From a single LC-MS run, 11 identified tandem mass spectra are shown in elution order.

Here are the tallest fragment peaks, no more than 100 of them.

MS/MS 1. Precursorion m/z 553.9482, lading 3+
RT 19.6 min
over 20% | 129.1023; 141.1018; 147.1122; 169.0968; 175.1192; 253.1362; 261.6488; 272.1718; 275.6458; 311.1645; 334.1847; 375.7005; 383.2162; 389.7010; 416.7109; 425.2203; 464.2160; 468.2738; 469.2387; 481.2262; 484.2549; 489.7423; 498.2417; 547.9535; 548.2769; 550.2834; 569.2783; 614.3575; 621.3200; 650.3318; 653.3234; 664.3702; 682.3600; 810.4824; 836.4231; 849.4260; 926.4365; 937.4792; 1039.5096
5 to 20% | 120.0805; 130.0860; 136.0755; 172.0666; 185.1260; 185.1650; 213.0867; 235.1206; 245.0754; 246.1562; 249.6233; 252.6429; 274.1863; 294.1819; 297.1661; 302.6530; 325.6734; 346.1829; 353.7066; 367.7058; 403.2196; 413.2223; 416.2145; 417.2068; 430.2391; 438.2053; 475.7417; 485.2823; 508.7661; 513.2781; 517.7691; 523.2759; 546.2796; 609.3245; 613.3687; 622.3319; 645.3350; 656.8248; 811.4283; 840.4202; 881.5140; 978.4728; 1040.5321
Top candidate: QRQHALDELADHAR - secure, 99%
Fragment matches:
b5++ 311.16
b7++ 425.22
y3 383.22
b4++ 275.65
y5 569.28
y1 175.12
b8++ 489.74
y8 926.44
b7-NH3++ 416.71
y4 498.24
b4 550.28
y6 682.36
b8-NH3++ 481.23
precursor-NH3+++ 548.28
b7 849.43
precursor-H2O+++ 547.95
y9 1039.51
b5 621.32
y2 246.16
b7-H2O++ 416.21
b9++ 546.28
b6++ 367.71
b8 978.47
int(DE) 245.08
b5-NH3++ 302.65
b3 413.22
y4++ 249.62

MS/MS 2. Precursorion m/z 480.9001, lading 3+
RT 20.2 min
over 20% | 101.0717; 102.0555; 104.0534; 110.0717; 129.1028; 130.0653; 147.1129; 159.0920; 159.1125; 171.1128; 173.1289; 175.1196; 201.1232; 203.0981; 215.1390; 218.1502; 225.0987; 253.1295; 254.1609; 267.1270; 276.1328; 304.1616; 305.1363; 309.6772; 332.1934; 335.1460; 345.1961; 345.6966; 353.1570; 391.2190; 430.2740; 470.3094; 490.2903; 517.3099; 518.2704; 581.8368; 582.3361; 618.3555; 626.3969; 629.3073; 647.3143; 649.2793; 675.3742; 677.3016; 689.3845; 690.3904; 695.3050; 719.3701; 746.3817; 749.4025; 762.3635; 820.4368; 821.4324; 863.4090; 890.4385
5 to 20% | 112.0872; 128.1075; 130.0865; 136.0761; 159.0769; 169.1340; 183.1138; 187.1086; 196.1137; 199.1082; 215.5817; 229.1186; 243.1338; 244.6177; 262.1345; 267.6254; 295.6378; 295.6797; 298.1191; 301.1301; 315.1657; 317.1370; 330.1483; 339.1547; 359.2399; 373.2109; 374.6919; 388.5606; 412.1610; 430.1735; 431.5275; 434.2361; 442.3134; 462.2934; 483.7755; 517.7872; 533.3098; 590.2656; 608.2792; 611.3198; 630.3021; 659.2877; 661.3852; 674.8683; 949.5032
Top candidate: HSQPTGSVEWNAK - secure, 99%
Fragment matches:
y5 647.31
b3 353.16
y4 518.27
Imm-H 110.07
b7-H2O 677.30
b5++ 276.13
y3 332.19
y8 890.44
y2-NH3 201.12
b5-H2O++ 267.13
b2 225.10
y1-H2O 129.10
Imm-E 102.06
y2 218.15
Imm-W 159.09
b3-H2O 335.15
y6 746.38
y5-H2O 629.31
b7 695.31
y1 147.11
Imm-Q 101.07
b6-H2O++ 295.64
b6 608.28
y3-NH3 315.17
y1-NH3 130.09
int(EWN-H2O) 412.16
b7-H2O++ 339.15
b6-H2O 590.27
int(EWN) 430.17
Probably mixed in: RPHVQAMTSAALR (3+), giving y1 175.12, b2 254.16, y3 359.24, b3 391.22, y4 430.27, b4 490.29, y5 517.31, y6 618.36, b6 689.38, y7 749.40, y8 820.44

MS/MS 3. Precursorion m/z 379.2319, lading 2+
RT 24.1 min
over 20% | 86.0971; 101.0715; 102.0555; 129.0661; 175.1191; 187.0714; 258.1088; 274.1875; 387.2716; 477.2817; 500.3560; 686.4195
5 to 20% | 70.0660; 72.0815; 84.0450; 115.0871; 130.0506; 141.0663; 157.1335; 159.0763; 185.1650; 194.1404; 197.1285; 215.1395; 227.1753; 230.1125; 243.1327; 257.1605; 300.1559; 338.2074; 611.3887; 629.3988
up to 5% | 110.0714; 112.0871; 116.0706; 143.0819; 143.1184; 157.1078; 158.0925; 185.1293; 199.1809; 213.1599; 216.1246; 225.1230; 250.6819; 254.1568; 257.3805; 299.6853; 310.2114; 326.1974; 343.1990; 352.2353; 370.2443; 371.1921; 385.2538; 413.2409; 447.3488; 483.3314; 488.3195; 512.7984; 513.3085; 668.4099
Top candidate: AGEIIVR - secure, 99%
Fragment matches:
y3 387.27
y4 500.36
b2 129.07
y1 175.12
Imm-L/I 86.10
Imm-E 102.06
b3 258.11
y2 274.19
int(GE) 187.07
a2 101.07
y6 686.42
y5 629.40
y2-NH3 257.16
int(GE-CO) 159.08
Imm-V 72.08
int(EI-CO) 215.14
Imm-E-H2O 84.05
a3 230.11
y5-H2O 611.39
int(GEI) 300.16
int(EI) 243.13
int(IV-CO) 185.17
int(II) 227.18
a4 343.20
y4++ 250.68
y1-NH3 158.09
int(IV) 213.16
int(II-CO) 199.18
y3-NH3 370.24
int(EI-H2O) 225.12
b4 371.19
y6-H2O 668.41
Imm-R-NH3 112.09
int(GEII) 413.24
y1-H2O 157.11
y4-NH3 483.33

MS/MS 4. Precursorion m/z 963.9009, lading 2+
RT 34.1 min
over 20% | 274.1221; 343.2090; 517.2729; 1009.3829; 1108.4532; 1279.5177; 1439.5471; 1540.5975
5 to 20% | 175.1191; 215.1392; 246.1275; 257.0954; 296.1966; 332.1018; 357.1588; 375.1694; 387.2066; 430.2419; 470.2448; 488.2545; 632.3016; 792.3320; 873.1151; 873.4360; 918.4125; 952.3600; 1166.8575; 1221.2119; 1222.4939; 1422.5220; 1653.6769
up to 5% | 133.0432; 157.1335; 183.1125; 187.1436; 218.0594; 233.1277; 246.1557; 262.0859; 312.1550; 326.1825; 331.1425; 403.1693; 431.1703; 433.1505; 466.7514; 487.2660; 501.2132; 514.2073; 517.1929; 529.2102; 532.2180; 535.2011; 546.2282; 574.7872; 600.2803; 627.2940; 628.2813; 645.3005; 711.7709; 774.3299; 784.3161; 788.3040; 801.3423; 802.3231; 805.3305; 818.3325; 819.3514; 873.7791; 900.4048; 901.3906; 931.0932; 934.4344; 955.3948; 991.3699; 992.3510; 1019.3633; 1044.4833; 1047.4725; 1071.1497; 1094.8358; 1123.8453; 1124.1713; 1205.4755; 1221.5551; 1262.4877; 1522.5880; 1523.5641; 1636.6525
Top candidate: LC[Carbamidomethyl]LTC[Carbamidomethyl]GNVGC[Carbamidomethyl]C[Carbamidomethyl]DSSPAR - secure, 99%
Fragment matches:
y9 1009.38
b2 274.12
y12 1279.52
y13 1439.55
y14 1540.60
y10 1108.45
y5 517.27
y3 343.21
y15 1653.68
a2 246.13
y11 1222.49
y8 952.36
b3 387.21
y7 792.33
y1 175.12
int(C[Carbamidomethyl]LT) 375.17
int(C[Carbamidomethyl]LT-H2O) 357.16
y4 430.24
b4-H2O 470.24
b4 488.25
y6 632.30
y13-NH3 1422.52
b8 918.41
int(LT) 215.14
int(C[Carbamidomethyl]GN) 332.10
Imm-C(cam) 133.04
int(TC[Carbamidomethyl]) 262.09
y12-NH3 1262.49
b7-NH3 802.32
y3-NH3 326.18
int(TC[Carbamidomethyl]GN) 433.15
b7 819.35
y14-NH3 1523.56
int(C[Carbamidomethyl]GNV) 431.17
y9-NH3 992.35
b8-NH3 901.39
y15-NH3 1636.65
precursor-NH3++ 955.39
int(C[Carbamidomethyl]LTC[Carbamidomethyl]) 535.20
b8-H2O 900.40
int(C[Carbamidomethyl]G) 218.06
y14-H2O 1522.59
b7-H2O 801.34
y11-NH3 1205.48
y9-H2O 991.37
y2 246.16
int(LT-CO) 187.14
y15-H2O++ 818.33
y13-NH3++ 711.77

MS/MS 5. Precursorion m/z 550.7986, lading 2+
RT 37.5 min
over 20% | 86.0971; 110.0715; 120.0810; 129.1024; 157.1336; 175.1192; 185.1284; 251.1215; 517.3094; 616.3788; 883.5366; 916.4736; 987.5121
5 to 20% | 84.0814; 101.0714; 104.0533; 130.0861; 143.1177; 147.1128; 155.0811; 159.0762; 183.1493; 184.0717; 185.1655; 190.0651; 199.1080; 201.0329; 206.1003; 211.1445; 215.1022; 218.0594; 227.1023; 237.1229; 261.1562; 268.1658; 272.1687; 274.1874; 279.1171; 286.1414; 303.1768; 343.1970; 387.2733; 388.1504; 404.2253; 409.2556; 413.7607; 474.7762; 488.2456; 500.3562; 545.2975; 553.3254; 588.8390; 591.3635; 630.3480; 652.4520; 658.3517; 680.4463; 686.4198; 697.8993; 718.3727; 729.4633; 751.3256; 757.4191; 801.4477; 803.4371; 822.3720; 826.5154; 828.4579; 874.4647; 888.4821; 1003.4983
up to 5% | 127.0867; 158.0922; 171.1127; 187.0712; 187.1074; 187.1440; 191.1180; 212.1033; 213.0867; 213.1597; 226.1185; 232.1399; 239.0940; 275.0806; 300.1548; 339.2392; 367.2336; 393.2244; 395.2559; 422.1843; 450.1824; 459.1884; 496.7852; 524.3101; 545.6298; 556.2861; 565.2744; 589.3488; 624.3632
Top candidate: GC[Carbamidomethyl]GPLVLTAGR - secure, 99%
Fragment matches:
Imm-L/I 86.10
y5 517.31
y1 175.12
y9 883.54
y6 616.38
y4 404.23
y8 826.52
b2 218.06
int(GPL) 268.17
y7 729.46
y8++ 413.76
a2 190.07
y3 303.18
int(LTAG) 343.20
int(GPLV) 367.23
y1-NH3 158.09
b3 275.08
y2 232.14

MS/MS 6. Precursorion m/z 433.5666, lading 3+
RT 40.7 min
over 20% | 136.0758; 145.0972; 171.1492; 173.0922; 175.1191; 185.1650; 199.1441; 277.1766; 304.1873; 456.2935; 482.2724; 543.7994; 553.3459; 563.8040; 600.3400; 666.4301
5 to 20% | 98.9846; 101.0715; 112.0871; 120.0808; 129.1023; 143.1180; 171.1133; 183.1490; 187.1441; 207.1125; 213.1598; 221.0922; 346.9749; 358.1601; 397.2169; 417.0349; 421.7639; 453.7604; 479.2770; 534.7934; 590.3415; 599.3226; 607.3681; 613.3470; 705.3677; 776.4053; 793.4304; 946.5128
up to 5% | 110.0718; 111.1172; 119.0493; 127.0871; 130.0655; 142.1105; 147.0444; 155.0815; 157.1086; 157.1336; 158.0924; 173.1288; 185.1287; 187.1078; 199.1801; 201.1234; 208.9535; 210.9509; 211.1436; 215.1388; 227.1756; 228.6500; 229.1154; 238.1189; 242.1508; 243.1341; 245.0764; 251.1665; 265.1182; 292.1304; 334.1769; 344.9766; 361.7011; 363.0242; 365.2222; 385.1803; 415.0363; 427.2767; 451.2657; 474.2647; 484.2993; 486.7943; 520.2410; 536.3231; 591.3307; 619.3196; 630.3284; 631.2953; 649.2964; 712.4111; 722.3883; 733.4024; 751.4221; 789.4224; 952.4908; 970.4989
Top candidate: TAYGIADYLRR - secure, 99%
Fragment matches:
a2 145.10
y9++ 563.80
Imm-Y 136.08
y8++ 482.27
y1 175.12
y4++ 304.19
b2 173.09
y10++ 599.32
int(GI-CO) 143.12
y6-NH3 776.41
y7++ 453.76
y6++ 397.22
int(GI) 171.11
int(YG) 221.09
Imm-R-NH3 112.09
y5-NH3 705.37
y4 607.37
y4-NH3 590.34
y6 793.43
y8-NH3 946.51
y5 722.39
y3-NH3 427.28
int(AYG) 292.13
y5++ 361.70
int(YGI) 334.18
int(GIA) 242.15
y1-NH3 158.09
int(IA-CO) 157.13
int(IA) 185.13
b2-H2O 155.08
y1-H2O 157.11

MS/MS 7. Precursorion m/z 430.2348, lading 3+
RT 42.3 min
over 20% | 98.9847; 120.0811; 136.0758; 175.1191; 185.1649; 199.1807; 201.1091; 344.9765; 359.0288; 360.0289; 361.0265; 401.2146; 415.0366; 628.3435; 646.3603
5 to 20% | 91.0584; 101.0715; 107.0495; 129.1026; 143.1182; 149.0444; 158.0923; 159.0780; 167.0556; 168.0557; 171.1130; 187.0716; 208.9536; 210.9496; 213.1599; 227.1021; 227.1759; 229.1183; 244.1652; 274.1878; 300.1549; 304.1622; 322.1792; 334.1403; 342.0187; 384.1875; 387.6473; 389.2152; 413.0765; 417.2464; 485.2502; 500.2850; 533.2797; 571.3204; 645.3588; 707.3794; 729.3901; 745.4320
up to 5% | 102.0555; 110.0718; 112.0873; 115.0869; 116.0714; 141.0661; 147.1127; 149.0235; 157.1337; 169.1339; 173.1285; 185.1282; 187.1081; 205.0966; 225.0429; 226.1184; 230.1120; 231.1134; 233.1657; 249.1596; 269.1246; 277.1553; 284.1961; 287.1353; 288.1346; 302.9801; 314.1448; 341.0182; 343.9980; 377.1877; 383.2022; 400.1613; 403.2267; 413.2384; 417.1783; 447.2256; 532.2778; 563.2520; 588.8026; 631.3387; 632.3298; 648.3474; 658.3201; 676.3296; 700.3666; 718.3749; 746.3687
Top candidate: IIGEFTGAVPER - secure, 99%
Fragment matches:
y3 401.21
y1 175.12
Imm-F 120.08
a2 199.18
y3++ 201.11
y6 628.34
y3-NH3 384.19
y4 500.29
y5 571.32
y2 304.16
b2 227.18
int(IGE) 300.15
y1-NH3 158.09
int(GEF) 334.14
y7 729.39
b4 413.24
Imm-E 102.06
Imm-R-NH3 112.09
y3-H2O 383.20
int(IGEF) 447.23
b7 718.37
int(TGA) 230.11
b3 284.20
y5-H2O++ 277.16
b7-H2O 700.37
y2-NH3 287.14

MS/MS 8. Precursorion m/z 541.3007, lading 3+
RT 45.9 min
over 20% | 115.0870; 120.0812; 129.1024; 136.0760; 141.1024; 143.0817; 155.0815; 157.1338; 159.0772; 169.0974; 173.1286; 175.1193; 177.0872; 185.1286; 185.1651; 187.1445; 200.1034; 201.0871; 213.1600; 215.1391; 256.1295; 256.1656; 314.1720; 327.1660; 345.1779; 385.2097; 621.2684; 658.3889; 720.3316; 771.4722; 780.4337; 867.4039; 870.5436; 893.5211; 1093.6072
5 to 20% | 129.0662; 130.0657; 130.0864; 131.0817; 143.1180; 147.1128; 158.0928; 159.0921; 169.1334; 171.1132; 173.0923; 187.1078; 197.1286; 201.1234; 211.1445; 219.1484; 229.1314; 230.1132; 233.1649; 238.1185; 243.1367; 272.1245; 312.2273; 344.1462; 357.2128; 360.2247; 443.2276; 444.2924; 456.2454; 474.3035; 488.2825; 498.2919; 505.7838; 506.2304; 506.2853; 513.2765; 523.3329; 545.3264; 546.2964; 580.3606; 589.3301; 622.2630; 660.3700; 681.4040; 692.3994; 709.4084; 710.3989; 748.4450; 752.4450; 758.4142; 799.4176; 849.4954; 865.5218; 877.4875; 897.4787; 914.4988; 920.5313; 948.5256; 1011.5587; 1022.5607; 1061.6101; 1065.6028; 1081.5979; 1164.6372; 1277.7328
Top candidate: LAAELAEGVRAPVPASA - secure, 99%
Fragment matches:
y2 177.09
b2 185.13
a2 157.13
y4 345.18
y2-H2O 159.08
b4 385.21
y4-H2O 327.17
int(PAS) 256.13
b3 256.17
int(AEL) 314.17
int(AAE) 272.12
b16-NH3++ 758.41
int(PAS-H2O) 238.12
b13 1277.73
b10++ iso1 506.29
a4 357.21
b11 1081.60
b10++ 505.78
b5 498.29
y3-H2O 230.11
y9-H2O 849.50

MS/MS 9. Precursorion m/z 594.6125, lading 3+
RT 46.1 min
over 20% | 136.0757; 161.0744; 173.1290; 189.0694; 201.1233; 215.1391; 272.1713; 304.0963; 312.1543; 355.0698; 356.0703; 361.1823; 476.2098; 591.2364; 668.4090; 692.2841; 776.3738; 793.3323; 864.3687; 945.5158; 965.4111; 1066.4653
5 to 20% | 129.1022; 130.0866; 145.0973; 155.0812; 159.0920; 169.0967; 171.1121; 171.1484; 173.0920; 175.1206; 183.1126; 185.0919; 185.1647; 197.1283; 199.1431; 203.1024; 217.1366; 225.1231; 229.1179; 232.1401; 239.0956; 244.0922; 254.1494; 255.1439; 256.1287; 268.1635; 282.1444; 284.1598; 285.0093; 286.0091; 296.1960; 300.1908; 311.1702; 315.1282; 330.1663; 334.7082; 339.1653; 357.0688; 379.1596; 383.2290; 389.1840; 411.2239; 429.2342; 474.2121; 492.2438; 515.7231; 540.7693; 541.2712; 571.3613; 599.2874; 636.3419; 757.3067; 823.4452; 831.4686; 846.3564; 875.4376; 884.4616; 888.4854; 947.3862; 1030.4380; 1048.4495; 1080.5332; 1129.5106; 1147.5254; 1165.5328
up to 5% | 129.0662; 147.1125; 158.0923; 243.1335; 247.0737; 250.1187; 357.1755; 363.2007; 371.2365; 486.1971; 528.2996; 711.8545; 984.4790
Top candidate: GMDITVVTTATTDDEGR - secure, 99%
Fragment matches:
y7 793.33
a2 161.07
b3 304.10
y6 692.28
b2 189.07
y8 864.37
y5 591.24
y3 361.18
y4 476.21
y10 1066.47
int(DIT-H2O) 312.15
y9 965.41
y2 232.14
y1 175.12
y10-H2O 1048.45
y11 1165.53
int(DIT) 330.17
y8-H2O 846.36
y11-H2O 1147.53
int(DITV) 429.23
int(TVV) 300.19
b6-H2O 599.29
y1-NH3 158.09

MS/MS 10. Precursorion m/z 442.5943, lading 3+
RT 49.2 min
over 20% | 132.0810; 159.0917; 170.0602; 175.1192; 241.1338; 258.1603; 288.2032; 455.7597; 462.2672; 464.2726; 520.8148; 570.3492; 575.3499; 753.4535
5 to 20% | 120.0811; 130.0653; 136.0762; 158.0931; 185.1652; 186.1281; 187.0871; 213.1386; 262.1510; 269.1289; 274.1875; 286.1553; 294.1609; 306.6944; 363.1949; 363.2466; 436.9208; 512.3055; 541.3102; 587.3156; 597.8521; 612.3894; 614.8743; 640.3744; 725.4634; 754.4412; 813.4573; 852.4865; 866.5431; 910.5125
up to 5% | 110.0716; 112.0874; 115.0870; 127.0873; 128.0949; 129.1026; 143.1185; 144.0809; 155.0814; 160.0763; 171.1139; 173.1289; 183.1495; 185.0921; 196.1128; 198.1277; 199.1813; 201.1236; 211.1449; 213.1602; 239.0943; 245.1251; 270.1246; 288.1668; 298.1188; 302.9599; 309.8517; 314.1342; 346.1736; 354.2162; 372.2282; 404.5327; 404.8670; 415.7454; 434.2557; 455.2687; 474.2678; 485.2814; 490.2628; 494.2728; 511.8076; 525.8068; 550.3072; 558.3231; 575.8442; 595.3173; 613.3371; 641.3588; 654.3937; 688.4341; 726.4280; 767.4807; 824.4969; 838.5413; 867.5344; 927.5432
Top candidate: WVLPSLRGELR - secure, 99%
Fragment matches:
y9++ 520.81
y10++ 570.35
y8++ 464.27
Imm-W 159.09
y2 288.20
a2 258.16
y1 175.12
y8-NH3++ 455.76
int(VL-CO) 185.17
b2 286.16
y8-NH3 910.51
y9-NH3++ 512.31
precursor-NH3+++ 436.92
y7-NH3 813.46
y1-NH3 158.09
y4 474.27
int(VL) 213.16
y7++ 415.75
y6-NH3 726.43
b8++ 455.27
int(LP-CO) 183.15
int(LP) 211.14
y8 927.54
Imm-R-NH3 112.09
y9-H2O++ 511.81
int(SL) 201.12
y8+++ 309.85
int(SL-CO) 173.13
y5-NH3 613.34
y6++ 372.23
int(PS) 185.09
Probably mixed in: VGLRDVLLVTSR (3+), giving y2 262.15, y4 462.27, b5 541.31, y5 575.35, b6 640.37, y6 688.43, b8 866.54

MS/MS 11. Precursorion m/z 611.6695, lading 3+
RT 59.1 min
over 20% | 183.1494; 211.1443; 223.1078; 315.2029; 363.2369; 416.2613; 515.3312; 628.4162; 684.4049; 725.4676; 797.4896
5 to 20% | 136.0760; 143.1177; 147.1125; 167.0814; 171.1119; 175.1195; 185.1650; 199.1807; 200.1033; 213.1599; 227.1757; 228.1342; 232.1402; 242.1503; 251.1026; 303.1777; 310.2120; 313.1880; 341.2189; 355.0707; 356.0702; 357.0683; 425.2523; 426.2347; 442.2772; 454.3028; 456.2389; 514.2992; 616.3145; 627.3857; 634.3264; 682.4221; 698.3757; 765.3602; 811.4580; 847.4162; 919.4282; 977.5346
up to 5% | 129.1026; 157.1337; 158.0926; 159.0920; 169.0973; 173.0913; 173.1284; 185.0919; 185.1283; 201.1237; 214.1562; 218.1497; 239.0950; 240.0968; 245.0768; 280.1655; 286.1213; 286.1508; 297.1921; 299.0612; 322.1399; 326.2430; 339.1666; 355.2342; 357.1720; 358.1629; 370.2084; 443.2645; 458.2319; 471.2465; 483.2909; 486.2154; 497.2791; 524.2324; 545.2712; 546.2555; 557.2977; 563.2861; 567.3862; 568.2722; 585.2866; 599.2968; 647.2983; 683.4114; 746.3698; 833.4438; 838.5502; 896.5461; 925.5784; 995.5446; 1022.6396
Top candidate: SYAQLAMATVLGIAQPAK - secure, 99%
Fragment matches:
y7 684.40
y3 315.20
a2 223.11
y8 797.49
b2 251.10
y5 514.30
y4-NH3 426.23
int(GIA) 242.15
b6 634.33
y6 627.39
y4-H2O 425.25
Imm-Y 136.08
b9-H2O 919.43
b6-H2O 616.31
y1 147.11
b7 765.36
int(AQL) 313.19
b5 563.29
y4 443.26
y2 218.15
b3 322.14
b5-H2O 545.27
int(GIAQ) 370.21
y1-H2O 129.10
y3-H2O 297.19
b5-NH3 546.26
y2-NH3 201.12
int(LGIA) 355.23
Probably mixed in: LIVQLDEPSLPLVLAGR (3+), giving y1 175.12, b2 227.18, y2 232.14, y3 303.18, b3 326.24, y4 416.26, b4 454.30, y5 515.33, b5 567.39, y6 628.42, y7 725.47, b7 811.46, y8 838.55, y9 925.58, b9 995.54, y10 1022.64

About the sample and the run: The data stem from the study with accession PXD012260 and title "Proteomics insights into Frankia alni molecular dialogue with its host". Sample source (organism): Frankia alni ACN14a. Conditions of this sample: strain: ACN14a. Proteolytic enzyme: trypsin. Note that the instrument was Q Exactive.